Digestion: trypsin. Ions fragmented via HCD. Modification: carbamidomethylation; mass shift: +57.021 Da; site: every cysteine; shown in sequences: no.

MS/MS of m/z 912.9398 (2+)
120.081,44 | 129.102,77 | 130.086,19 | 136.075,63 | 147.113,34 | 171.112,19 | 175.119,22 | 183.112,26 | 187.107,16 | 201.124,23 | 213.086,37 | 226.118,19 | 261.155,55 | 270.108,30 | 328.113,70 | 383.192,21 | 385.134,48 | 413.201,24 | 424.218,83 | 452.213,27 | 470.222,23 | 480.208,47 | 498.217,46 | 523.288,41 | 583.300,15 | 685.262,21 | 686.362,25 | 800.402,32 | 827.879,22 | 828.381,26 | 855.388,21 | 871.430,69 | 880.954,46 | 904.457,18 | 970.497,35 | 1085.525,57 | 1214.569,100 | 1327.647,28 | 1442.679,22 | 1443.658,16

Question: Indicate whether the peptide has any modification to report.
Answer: No, none to report.

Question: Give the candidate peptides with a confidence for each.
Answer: LGPDDIEDVANYVYNK
ID confidence: secure

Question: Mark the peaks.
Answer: 147.113 [y1] | 261.155 [y2] | 424.218 [y3] | 523.288 [y4] | 800.402 [y6] | 871.430 [y7] | 970.497 [y8] | 1085.525 [y9] | 1214.569 [y10] | 1327.647 [y11] | 1442.679 [y12] | 827.879 [y14++] | 171.112 [b2] | 383.192 [b4] | 498.217 [b5] | 129.102 [y1-H2O] | 130.086 [y1-NH3] | 480.208 [b5-H2O] | 470.222 [a5] | 213.086 [int PD] | 270.108 [int GPD] | 328.113 [int PDD] | 385.134 [int GPDD] | 685.262 [int PDDIED] | 136.075 [Y immonium] | 828.381 [y14++ isotope]

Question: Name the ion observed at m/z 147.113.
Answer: Peak m/z 147.113 -> y1: the last residue (K), charge 1+.